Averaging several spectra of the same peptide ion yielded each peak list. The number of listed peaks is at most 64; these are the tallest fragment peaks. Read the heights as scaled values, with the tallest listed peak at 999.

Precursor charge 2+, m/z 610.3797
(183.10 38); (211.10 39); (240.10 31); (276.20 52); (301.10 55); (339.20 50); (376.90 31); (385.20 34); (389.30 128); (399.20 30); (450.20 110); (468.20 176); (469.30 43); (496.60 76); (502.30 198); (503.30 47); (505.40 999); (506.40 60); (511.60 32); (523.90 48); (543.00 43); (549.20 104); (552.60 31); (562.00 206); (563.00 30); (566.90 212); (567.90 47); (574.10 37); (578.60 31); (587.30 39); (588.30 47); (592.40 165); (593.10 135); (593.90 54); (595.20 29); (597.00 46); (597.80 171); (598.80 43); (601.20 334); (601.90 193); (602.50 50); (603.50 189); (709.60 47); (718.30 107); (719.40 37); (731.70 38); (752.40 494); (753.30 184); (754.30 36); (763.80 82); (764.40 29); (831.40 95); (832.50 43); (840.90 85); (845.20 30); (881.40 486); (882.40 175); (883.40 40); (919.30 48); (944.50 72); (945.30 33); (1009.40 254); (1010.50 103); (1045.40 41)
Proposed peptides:
* PIKEHLLLTR (high)
Modified residues: none | Molecular formula: C56H98N16O14 | Theoretical neutral mass: 1218.7448 Da | Cleavages seen: 7 of 9 | Protein: Septum site-determining protein MinD (minD, P0AEZ3) | Residues: 173-182 | Residues whose order the peaks leave open: H5-L6, T9-R10
Peaks accounted for:
| m/z | ion |
|---|---|
| 183.10 | a2 |
| 211.10 | b2 |
| 276.20 | y2 |
| 339.20 | b3 |
| 389.30 | y3 |
| 450.20 | b4-H2O |
| 468.20 | b4 |
| 469.30 | b4 13C |
| 502.30 | y4 |
| 503.30 | y4 13C |
| 505.40 | y8++ |
| 562.00 | y9++ |
| 587.30 | b5-H2O |
| 588.30 | b5-NH3 |
| 601.20 | parent-H2O++ |
| 718.30 | b6 |
| 719.40 | b6 13C |
| 752.40 | y6 |
| 753.30 | y6 13C |
| 831.40 | b7 |
| 832.50 | b7 13C |
| 881.40 | y7 |
| 882.40 | y7 13C |
| 944.50 | b8 |
| 1009.40 | y8 |
| 1010.50 | y8 13C |

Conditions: Species: Escherichia coli. Peptide fragmentation: CID. Fragments were measured at unit resolution, so match them within 0.5 m/z.